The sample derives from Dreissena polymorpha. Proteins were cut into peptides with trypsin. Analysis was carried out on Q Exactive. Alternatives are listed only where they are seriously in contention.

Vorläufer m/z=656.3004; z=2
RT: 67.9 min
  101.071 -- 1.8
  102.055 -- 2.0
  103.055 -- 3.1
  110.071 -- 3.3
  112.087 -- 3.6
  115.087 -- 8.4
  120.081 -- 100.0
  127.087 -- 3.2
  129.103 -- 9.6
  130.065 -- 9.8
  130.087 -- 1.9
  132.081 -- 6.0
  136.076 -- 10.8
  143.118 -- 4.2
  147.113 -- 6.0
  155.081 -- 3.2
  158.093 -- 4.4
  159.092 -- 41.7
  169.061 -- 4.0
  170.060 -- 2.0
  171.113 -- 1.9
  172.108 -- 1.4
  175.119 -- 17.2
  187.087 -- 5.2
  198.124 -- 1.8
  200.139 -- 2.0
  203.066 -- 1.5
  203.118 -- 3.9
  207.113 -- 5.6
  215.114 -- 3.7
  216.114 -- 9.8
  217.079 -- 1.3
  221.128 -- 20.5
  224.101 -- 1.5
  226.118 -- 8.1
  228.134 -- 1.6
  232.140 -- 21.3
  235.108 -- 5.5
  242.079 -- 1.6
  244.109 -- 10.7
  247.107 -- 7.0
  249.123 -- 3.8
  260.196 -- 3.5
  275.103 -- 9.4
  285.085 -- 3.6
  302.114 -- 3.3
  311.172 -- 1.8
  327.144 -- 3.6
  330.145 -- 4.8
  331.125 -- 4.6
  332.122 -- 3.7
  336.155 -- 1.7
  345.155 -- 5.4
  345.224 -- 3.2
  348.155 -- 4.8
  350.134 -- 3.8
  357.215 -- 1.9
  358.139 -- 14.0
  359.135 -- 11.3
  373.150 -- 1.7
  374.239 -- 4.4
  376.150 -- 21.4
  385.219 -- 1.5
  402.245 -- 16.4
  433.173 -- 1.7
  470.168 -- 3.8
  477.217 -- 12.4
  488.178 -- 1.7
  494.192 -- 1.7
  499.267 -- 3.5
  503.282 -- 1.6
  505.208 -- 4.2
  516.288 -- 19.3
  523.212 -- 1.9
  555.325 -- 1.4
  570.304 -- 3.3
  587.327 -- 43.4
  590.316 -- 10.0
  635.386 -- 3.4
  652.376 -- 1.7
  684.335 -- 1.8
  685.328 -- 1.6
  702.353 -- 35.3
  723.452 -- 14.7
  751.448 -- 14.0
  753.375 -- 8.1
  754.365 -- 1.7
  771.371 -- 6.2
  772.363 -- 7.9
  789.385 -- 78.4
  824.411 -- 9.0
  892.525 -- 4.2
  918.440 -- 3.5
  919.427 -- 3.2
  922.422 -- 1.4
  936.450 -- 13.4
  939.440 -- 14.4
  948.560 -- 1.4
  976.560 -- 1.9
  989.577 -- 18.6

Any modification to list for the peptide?
Yes. The peptide carries the following: acetylation on the N-terminus.

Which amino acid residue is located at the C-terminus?
K, lysine.

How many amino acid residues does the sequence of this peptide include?
11 residues.

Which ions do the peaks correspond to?
a1: 102.055
y1-H2O: 129.103
y1-NH3: 130.087
imm Y: 136.076
y1: 147.113
imm W: 159.092
b2-H2O: 169.061
y2: 260.196
a3: 345.155
y3-NH3: 357.215
b3: 373.150
y3: 374.239
b4-H2O: 470.168
b4: 488.178
y4: 503.282
y5: 590.316
y6: 753.375
y7: 824.411
y8-NH3: 922.422
y8: 939.440

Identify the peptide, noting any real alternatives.
(+42.01)-SGWDAYSENIK (90%)
Looks chimeric with: GLVREPVPQPGSIYLLAR (3+, m/z 655.71): b2 171.113, y1 175.119, b5 555.325, y5 635.386, b6 652.376, b7 751.448, y8 892.525, b9 976.560, y9 989.577